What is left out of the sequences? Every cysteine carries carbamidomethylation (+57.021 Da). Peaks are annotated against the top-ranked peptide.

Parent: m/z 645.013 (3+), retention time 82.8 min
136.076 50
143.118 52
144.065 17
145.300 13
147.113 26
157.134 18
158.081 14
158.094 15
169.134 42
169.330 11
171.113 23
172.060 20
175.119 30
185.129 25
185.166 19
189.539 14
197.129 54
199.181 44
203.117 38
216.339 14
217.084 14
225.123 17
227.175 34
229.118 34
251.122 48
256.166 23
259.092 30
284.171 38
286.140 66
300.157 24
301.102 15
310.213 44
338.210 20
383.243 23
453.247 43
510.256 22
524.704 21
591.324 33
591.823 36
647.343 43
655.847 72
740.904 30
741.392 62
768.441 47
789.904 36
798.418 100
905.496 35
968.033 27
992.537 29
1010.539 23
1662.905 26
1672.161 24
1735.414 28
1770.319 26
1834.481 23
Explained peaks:
mz,ion
147.113,y1
284.171,y2
383.243,y3
768.441,y7
905.496,y8
453.247,y8++
591.324,y10++
655.847,y11++
740.904,y13++
798.418,y14++
225.123,b2
338.210,b3
510.256,b5
647.343,y11-NH3++
789.904,y14-NH3++
1010.539,b9-H2O
197.129,a2
310.213,a3
143.118,GL-CO internal
171.113,GL internal
199.181,LI-CO internal
227.175,LI internal
229.118,ID internal
286.140,IDG internal
300.157,GLE internal
136.076,imm Y
591.823,y10++ 13C
Suggested sequence: (-17.03)-QLIDGLEYLHSQGIVHK (prob. 99%)
Chemical formula: C88H137N23O26
Theoretical neutral mass: 1932.0105 Da
Explained intensity: 61%
Bond coverage: 11 of 16
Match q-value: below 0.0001

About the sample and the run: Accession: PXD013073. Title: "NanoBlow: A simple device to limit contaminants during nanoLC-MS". The biological material was derived from Mus musculus. Recorded for this sample: material: brain tryptic digest; dose: 100 ng peptide injected. enzyme=trypsin. Run on Q Exactive, fragmented with HCD.